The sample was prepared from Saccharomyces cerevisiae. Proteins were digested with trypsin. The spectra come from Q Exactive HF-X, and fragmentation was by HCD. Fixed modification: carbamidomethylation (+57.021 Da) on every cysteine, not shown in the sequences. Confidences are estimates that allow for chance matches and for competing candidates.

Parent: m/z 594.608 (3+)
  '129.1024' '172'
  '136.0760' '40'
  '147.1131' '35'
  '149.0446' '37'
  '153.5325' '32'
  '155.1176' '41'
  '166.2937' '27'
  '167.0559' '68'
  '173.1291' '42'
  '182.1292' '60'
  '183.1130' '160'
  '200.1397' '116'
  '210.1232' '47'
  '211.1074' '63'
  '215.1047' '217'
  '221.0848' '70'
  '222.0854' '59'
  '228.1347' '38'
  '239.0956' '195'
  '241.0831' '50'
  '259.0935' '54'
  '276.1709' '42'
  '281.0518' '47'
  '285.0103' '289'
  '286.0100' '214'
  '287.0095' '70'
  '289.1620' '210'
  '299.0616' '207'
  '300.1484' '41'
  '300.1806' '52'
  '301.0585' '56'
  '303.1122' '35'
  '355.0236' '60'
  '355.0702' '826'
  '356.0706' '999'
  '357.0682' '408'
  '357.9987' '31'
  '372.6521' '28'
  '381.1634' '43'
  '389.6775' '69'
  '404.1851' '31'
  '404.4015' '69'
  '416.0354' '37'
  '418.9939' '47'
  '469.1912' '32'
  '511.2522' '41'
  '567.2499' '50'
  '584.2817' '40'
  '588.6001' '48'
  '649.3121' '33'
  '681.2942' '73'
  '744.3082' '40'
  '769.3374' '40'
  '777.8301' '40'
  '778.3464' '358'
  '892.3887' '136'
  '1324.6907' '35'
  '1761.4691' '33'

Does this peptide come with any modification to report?
No, nothing to report.

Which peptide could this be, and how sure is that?
QVEEEFKNPNYDNR (99%)

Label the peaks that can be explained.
{"y2": 289.1620, "y3": 404.1851, "y4": 567.2499, "y5": 681.2942, "y6": 778.3464, "y6²⁺": 389.6775, "y7": 892.3887, "y9²⁺": 584.2817, "b2": 228.1347, "y6-NH3²⁺": 381.1634, "y12-NH3²⁺": 769.3374, "b2-H2O": 210.1232, "b2-NH3": 211.1074, "b4-NH3": 469.1912, "b6-H2O": 744.3082, "a2": 200.1397, "parent-H2O³⁺": 588.6001, "Y immonium": 136.0760}

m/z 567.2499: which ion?
The peak at m/z 567.2499 belongs to y4, i.e. the last 4 residues (YDNR), charge 1+.

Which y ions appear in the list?
y2, y3, y4, y5, y6, y7 and y9.

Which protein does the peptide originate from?
Protein GIS4 (GIS4, Q04233), residues 530 to 543.

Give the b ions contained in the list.
b2.